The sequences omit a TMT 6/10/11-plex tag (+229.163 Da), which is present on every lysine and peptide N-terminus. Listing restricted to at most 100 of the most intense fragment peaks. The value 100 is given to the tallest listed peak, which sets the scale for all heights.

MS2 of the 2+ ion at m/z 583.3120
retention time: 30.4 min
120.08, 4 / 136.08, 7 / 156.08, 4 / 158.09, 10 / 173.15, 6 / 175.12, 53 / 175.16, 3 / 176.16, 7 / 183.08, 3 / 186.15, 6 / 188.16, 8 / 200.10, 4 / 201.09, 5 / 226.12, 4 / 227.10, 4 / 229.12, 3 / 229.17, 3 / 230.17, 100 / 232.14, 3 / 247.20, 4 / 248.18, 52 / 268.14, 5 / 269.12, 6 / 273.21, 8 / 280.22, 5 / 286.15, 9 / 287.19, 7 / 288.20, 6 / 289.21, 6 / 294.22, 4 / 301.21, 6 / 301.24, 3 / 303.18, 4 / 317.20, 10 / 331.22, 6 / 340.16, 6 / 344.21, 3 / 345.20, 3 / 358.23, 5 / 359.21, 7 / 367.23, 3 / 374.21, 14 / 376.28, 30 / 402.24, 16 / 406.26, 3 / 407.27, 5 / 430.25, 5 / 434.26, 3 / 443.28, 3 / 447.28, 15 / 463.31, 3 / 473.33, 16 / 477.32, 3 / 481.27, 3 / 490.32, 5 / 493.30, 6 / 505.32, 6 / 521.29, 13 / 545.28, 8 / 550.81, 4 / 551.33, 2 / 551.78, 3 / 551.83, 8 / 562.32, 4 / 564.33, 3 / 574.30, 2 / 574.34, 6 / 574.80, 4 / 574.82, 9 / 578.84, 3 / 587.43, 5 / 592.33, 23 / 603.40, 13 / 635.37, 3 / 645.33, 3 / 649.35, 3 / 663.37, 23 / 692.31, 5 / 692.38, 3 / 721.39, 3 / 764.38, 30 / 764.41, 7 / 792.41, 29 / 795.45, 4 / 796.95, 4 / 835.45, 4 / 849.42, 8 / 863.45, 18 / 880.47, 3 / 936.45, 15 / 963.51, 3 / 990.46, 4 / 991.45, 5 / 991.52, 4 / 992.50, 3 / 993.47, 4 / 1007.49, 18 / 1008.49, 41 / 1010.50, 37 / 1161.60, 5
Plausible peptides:
1) SGFAAEAQR 0.99
Precursor error: +0.4 ppm
Cleavages seen: 7 of 8
Protein: Transgelin (Chd64, Q9VZI1)
Location: 9-17
Taxon: Drosophila melanogaster
Order not shown by the fragments: G2-F3
Peak annotations: y1 at 175.12 | y2 at 303.18 | y3 at 374.21 | y6 at 645.33 | y8 at 849.42 | b1 at 317.20 | b3 at 521.29 | b4 at 592.33 | b5 at 663.37 | b6 at 792.41 | b7 at 863.45 | y1-NH3 at 158.09 | y2-NH3 at 286.15 | a1 at 289.21 | a3 at 493.30 | a4 at 564.33 | a5 at 635.37 | a6 at 764.41 | a7 at 835.45 | precursor-NH3(2+) at 574.80 | F immonium at 120.08 | tag ion at 230.17

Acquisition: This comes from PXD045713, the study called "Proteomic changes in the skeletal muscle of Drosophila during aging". Species sampled: Drosophila melanogaster. Sample details: run type: fraction series; strain: w1118; material: thorax (skeletal muscle), male; mixed conditions: age 1 week and 8 weeks; fraction: 13. The digesting enzyme was trypsin. Measured on Orbitrap Fusion (HCD).